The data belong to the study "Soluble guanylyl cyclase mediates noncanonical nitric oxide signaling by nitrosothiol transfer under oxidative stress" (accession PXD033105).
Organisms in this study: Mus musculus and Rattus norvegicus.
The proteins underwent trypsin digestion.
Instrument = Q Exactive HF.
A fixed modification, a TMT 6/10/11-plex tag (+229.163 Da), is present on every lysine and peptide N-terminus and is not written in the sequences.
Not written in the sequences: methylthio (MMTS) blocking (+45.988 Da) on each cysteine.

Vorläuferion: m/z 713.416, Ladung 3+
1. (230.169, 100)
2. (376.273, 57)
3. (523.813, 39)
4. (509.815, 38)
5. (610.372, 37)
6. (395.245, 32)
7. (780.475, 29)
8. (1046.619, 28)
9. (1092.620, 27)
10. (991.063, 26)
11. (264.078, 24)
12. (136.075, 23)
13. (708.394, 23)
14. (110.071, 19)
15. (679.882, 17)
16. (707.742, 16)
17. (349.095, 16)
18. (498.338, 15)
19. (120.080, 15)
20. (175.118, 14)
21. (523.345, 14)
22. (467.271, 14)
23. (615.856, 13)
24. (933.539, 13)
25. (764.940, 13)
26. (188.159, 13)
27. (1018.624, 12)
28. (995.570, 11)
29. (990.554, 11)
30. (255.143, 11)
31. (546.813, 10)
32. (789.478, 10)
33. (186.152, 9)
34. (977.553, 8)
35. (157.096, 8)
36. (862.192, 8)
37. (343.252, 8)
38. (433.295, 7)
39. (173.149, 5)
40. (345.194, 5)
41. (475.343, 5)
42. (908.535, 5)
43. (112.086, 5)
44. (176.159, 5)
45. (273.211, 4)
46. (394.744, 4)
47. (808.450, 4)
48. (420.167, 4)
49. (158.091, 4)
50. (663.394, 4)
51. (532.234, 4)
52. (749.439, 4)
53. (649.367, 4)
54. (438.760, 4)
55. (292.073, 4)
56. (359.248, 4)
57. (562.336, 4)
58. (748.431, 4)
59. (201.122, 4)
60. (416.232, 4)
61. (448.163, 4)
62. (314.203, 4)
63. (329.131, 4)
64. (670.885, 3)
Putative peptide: SKDSGLPSQGLSFK
Conf.: 0.99
Modifications: only the fixed ones | Theoretical neutral mass: 2137.2352 Da | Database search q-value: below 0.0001 | Observed mass: 2137.226 Da
Fragment matches: 376.273 -> y1, 523.345 -> y2, 610.372 -> y3, 780.475 -> y5, 908.535 -> y6, 995.570 -> y7, 1092.620 -> y8, 546.813 -> y8(2+), 789.478 -> b3, 395.245 -> b3(2+), 438.760 -> b4(2+), 933.539 -> b5, 467.271 -> b5(2+), 1046.619 -> b6, 523.813 -> b6(2+), 615.856 -> b8(2+), 679.882 -> b9(2+), 708.394 -> b10(2+), 764.940 -> b11(2+), 808.450 -> b12(2+), 359.248 -> y1-NH3, 977.553 -> y7-H2O, 670.885 -> b9-H2O(2+), 1018.624 -> a6, 707.742 -> precursor-NH3(3+), 201.122 -> int LS, 120.080 -> F immonium, 230.169 -> tag ion